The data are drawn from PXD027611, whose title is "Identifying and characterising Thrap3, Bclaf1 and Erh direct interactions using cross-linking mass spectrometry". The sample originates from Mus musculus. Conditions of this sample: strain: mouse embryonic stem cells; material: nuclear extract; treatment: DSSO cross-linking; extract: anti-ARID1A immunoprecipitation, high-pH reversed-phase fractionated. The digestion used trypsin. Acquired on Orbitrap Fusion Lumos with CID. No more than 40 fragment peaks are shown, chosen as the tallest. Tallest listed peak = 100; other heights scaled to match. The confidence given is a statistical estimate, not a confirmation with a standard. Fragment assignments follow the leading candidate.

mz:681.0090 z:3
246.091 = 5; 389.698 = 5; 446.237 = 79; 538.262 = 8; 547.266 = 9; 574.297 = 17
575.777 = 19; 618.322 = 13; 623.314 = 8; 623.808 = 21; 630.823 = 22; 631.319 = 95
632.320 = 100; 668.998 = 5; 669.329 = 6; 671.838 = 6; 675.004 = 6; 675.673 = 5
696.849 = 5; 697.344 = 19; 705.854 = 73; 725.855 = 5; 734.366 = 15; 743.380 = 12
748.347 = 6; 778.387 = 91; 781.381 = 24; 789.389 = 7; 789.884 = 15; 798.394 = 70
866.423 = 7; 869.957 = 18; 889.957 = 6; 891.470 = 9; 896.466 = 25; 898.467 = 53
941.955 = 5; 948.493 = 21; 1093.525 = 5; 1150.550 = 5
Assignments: 246.091 = b2 | 389.698 = y7^2 | 446.237 = y4 | 538.262 = b5-18 | 547.266 = b11^2 | 574.297 = y5 | 575.777 = b12^2 | 623.314 = b13-18^2 | 623.808 = b13-17^2 | 630.823 = y12^2 | 631.319 = y6 | 632.320 = b13^2 | 675.004 = precursor-18^3 | 696.849 = b14-18^2 | 697.344 = b14-17^2 | 705.854 = b14^2 | 725.855 = b15-17^2 | 734.366 = b15^2 | 743.380 = y15^2 | 778.387 = y7 | 781.381 = b8 | 789.389 = b16-18^2 | 789.884 = b16-17^2 | 798.394 = b16^2 | 869.957 = y17^2 | 889.957 = y18-17^2 | 891.470 = y8 | 898.467 = y18^2 | 948.493 = y9 | 1093.525 = b11 | 1150.550 = b12
Likeliest peptide: NMGPRPGAPSQGLFGQPSSR (99%)
Modified residues: none | Calculated mass: 2039.9959 Da | Share of listed intensity explained: 92% | Bonds covered: 10 of 19 | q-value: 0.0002 | Protein: Nuclear receptor coactivator 5 (Ncoa5, Q91W39) | Protein's organism: Mus musculus | Neutral mass: 2040.005 Da